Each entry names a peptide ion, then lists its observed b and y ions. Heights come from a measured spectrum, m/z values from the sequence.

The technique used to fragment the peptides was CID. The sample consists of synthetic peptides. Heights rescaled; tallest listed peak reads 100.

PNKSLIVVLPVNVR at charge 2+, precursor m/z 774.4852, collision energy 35
> 274.187 1 y2
> 340.198 13 b3
> 376.737 1 b7²⁺
> 388.230 2 y3
> 427.230 7 b4
> 448.290 1 y8²⁺
> 482.813 1 b9²⁺
> 487.299 2 y4
> 504.832 5 y9²⁺
> 531.340 2 b10²⁺
> 540.314 18 b5
> 561.374 1 y10²⁺
> 584.352 94 y5
> 637.895 4 b12²⁺
> 653.398 55 b6
> 668.937 23 y12²⁺
> 687.429 3 b13²⁺
> 697.436 60 y6
> 725.959 7 y13²⁺
> 752.466 74 b7
> 796.504 73 y7
> 851.535 43 b8
> 895.572 100 y8
> 964.619 65 b9
> 1008.656 57 y9
> 1061.672 2 b10
> 1121.740 18 y10
> 1160.740 3 b11
> 1208.772 28 y11
> 1336.867 2 y12
> 1373.851 18 b13

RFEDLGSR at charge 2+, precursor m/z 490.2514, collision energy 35
> 175.119 5 y1
> 262.151 6 y2
> 304.177 2 b2
> 319.172 2 y3
> 331.169 1 b5²⁺
> 403.196 3 b7²⁺
> 412.201 2 y7²⁺
> 432.257 100 y4
> 433.219 23 b3
> 547.283 6 y5
> 548.246 88 b4
> 661.330 5 b5
> 676.326 2 y6
> 718.352 10 b6
> 805.384 7 b7
> 823.394 7 y7

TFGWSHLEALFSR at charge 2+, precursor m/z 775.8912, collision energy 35
> 249.123 3 b2
> 262.151 4 y2
> 306.145 6 b3
> 409.219 14 y3
> 486.767 14 y8²⁺
> 492.224 4 b4
> 522.303 13 y4
> 530.283 11 y9²⁺
> 579.256 3 b5
> 593.341 28 y5
> 623.322 13 y10²⁺
> 651.833 100 y11²⁺
> 716.315 14 b6
> 722.383 51 y6
> 725.367 18 y12²⁺
> 829.399 18 b7
> 835.467 49 y7
> 958.442 17 b8
> 972.526 49 y8
> 1029.479 10 b9
> 1059.558 85 y9
> 1142.563 14 b10
> 1245.637 5 y10
> 1289.631 6 b11
> 1302.659 17 y11
> 1376.663 1 b12

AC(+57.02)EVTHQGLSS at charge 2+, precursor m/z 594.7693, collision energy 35
> 193.082 12 y2
> 232.075 5 b2
> 349.650 5 b6²⁺
> 361.118 21 b3
> 363.187 10 y4
> 365.180 2 y7²⁺
> 414.714 5 y8²⁺
> 442.190 5 b8²⁺
> 460.186 24 b4
> 479.235 26 y9²⁺
> 491.246 21 y5
> 498.732 52 b9²⁺
> 542.248 100 b10²⁺
> 559.251 21 y10²⁺
> 561.234 12 b5
> 628.305 14 y6
> 729.353 29 y7
> 826.351 7 b7
> 828.421 21 y8
> 883.373 7 b8
> 957.464 17 y9
> 996.457 71 b9

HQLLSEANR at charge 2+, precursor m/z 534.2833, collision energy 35
> 175.119 4 y1
> 266.125 22 b2
> 289.162 2 y2
> 345.182 2 y6²⁺
> 360.199 13 y3
> 379.209 10 b3
> 447.227 3 b8²⁺
> 465.754 5 y8²⁺
> 489.242 11 y4
> 492.293 11 b4
> 576.274 23 y5
> 579.325 2 b5
> 689.358 41 y6
> 708.367 4 b6
> 779.405 2 b7
> 802.442 100 y7
> 893.448 3 b8
> 930.500 35 y8

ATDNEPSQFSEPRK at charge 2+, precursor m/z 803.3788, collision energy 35
> 400.267 28 y3
> 402.162 2 b4
> 489.754 1 y8²⁺
> 529.309 5 y4
> 531.205 16 b5
> 538.280 16 y9²⁺
> 602.801 3 y10²⁺
> 616.341 16 y5
> 659.823 42 y11²⁺
> 715.289 1 b7
> 717.336 20 y12²⁺
> 730.326 4 b13²⁺
> 763.410 23 y6
> 767.860 6 y13²⁺
> 843.348 3 b8
> 891.468 4 y7
> 978.500 6 y8
> 990.416 3 b9
> 1075.553 100 y9
> 1077.448 4 b10
> 1204.596 3 y10
> 1206.491 9 b11
> 1318.639 1 y11
> 1459.645 2 b13

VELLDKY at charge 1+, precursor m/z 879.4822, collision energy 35
> 310.176 29 y2
> 342.202 100 b3
> 425.203 39 y3
> 455.286 35 b4
> 538.287 21 y4
> 570.313 85 b5
> 651.371 91 y5
> 698.408 55 b6
> 780.414 5 y6